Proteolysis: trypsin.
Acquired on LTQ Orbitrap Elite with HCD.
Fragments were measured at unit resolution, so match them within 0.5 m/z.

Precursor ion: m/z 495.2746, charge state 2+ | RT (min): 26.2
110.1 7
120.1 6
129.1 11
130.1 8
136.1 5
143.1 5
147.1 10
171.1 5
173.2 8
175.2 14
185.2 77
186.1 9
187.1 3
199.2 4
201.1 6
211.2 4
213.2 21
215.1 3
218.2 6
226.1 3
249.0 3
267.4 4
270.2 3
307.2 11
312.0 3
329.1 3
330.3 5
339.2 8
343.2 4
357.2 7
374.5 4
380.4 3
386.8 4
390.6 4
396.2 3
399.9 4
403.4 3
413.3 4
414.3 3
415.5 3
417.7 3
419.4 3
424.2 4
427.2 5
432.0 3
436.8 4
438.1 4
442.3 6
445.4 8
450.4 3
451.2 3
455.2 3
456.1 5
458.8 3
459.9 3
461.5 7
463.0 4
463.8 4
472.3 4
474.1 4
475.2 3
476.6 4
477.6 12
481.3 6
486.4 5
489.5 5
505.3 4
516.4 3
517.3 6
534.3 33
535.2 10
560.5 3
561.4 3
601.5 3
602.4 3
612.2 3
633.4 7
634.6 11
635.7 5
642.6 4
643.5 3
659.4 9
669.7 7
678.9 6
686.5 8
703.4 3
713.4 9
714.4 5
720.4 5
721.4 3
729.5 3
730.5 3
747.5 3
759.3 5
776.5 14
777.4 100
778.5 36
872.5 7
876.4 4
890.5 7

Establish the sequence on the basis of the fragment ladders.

For precursor m/z 495.2746 and charge 2+: neutral mass 988.535 Da.

y ladder as read from the C-terminus, with water plus a proton (19.018) as the base:
y1 175.2: +156.2 = R
y? 534.3: +359.1 = an unresolved gap
y? 633.4: +99.1 = V
y? 720.4: +87.0 = S
y? 777.4: +57.0 = G
y? 890.5: +113.1 = L/I
From the last y ion up to MH+: 99.0 = V

Stepping through the b ions from the N-terminus, beginning from a proton (1.007):
b2 213.2: +212.2 = possibly D + P, or L/I + V (order not shown)
b3 270.2: +57.0 = G
b4 357.2: +87.0 = S

That gives VLGSV(359.1 Da)R; these steps do not settle the rest. I and L are not distinguished.

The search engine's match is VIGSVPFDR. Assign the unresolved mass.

359.1: PFD, 359.148 by calculation
The whole peptide comes to 988.534 Da, against 988.535 measured.

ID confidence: confident
Matched peaks: 175.2 (y1), 534.3 (y4), 633.4 (y5), 720.4 (y6), 777.4 (y7), 890.5 (y8), 213.2 (b2), 270.2 (b3), 357.2 (b4), 703.4 (y6-NH3), 339.2 (b4-H2O), 185.2 (a2), 120.1 (F immonium), 535.2 (y4 iso1), 721.4 (y6 iso1), 778.5 (y7 iso1)